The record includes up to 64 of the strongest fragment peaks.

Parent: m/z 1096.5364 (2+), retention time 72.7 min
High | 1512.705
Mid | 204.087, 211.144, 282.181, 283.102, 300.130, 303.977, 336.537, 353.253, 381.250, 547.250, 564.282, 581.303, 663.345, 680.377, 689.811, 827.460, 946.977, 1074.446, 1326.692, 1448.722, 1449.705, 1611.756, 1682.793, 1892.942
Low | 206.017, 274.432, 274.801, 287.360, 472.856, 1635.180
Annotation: internal PL at 211.14; internal PLA at 282.18; b3-NH3 at 283.10; b3 at 300.13; internal PLAV at 381.25; b6-NH3 at 564.28; b6 at 581.30; b7-NH3 at 663.35; b7 at 680.38; y17++ at 946.98; y9 at 1074.45; b14 at 1448.72; y13 at 1512.71; y14 at 1611.76; y15 at 1682.79; y17 at 1892.94
Peptide: NGQPLAVPLEVNSEGYM[Oxidation]TTR (high)
PTMs: oxidation on M17
Formula: C93H150N26O33S
Precursor mass error: +0.1 ppm
Share of listed intensity explained: 72%
Bond coverage: 6 of 19
Protein match: Basal cell adhesion molecule (BCAM, Q9MZ08)
Location: 188-207
Measured neutral mass: 2191.058 Da

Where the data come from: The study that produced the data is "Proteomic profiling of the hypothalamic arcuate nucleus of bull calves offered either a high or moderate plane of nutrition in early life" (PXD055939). Sample source (organism): Bos taurus. Sample conditions: material: hypothalamic arcuate nucleus. The proteins underwent trypsin digestion. Measured on Q Exactive HF (HCD).